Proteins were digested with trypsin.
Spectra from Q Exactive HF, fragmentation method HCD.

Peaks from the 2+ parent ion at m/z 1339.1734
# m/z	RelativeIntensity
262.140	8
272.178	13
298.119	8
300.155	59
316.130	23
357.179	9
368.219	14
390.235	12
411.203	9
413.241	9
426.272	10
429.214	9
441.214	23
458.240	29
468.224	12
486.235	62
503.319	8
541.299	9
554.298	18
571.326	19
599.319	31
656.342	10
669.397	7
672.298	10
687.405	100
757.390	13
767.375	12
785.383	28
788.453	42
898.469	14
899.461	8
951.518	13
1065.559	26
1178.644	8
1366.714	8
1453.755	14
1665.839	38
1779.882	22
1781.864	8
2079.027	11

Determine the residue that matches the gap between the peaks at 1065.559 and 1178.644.
Gap: 113.085 | Match: leucine or isoleucine (L/I) | Residue mass: 113.084

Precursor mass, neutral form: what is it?
M = (m/z − 1.00728) × 2 = 2676.332 Da.

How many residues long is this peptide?
Residue count: 24.

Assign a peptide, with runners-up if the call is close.
GLEWIGEINPDSSTINYTPSLKDK (confidence 99%)

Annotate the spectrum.
262.14: y2+ | 298.12: internal EW-H2O | 300.16: b3+ | 316.13: internal EW | 357.18: internal EIN | 390.24: y3+ | 411.20: internal LEW-H2O | 413.24: internal IGEI | 426.27: internal PSLK | 429.21: internal LEW | 458.24: a4+ | 468.22: b4-H2O+ | 486.24: b4+ | 503.32: y4+ | 541.30: internal PSLKD | 571.33: a5+ | 599.32: b5+ | 656.34: b6+ | 669.40: y6-H2O+ | 687.41: y6+ | 757.39: a7+ | 767.38: b7-H2O+ | 785.38: b7+ | 788.45: y7+ | 898.47: b8+ | 951.52: y8+ | 1065.56: y9+ | 1178.64: y10+ | 1366.71: y12+ | 1453.76: y13+ | 1665.84: y15+ | 1779.88: y16+ | 2079.03: y19+